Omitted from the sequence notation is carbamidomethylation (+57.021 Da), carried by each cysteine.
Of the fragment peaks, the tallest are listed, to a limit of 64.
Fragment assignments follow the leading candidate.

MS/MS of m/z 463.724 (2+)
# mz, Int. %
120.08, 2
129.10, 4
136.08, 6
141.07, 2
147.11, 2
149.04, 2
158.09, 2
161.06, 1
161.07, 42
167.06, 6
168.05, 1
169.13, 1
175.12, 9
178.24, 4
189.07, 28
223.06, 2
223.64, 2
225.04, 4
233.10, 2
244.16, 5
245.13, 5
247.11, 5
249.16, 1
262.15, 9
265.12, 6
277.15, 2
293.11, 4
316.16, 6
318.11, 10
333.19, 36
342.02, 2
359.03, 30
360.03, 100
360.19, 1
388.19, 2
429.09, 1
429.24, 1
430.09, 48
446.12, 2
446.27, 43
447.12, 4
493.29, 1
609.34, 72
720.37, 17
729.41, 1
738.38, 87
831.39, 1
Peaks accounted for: imm Y 136.08 | y1-NH3 158.09 | a2 161.07 | y1 175.12 | b2 189.07 | y4 2+ 223.64 | y2-NH3 245.13 | int YL-CO 249.16 | y2 262.15 | int EY-CO 265.12 | int YL 277.15 | int EY 293.11 | y3-NH3 316.16 | b3 318.11 | y3 333.19 | y4-NH3 429.24 | y4 446.27 | y5 609.34 | y6-H2O 720.37 | y6 738.38
Proposed peptide: GMEYLASR
ID confidence: very high, 99%
Close rivals: n/a
Chemical formula: C39H63N11O13S
Calculated monoisotopic mass: 925.4328 Da
Intensity explained: 62%
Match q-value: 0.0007
Order not fixed by the main ion series: G1-M2

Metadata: Organisms in this study: Spodoptera frugiperda and Trichoplusia ni. The sample: strain: High Five; material: cells; extract: tryptic peptides, high pH reversed-phase prefractionated; method: MaxQuant Andromeda peak list, HCD FTMS. Proteins were proteolysed with trypsin. The software merged each recognised isotope cluster into one peak at charge 1.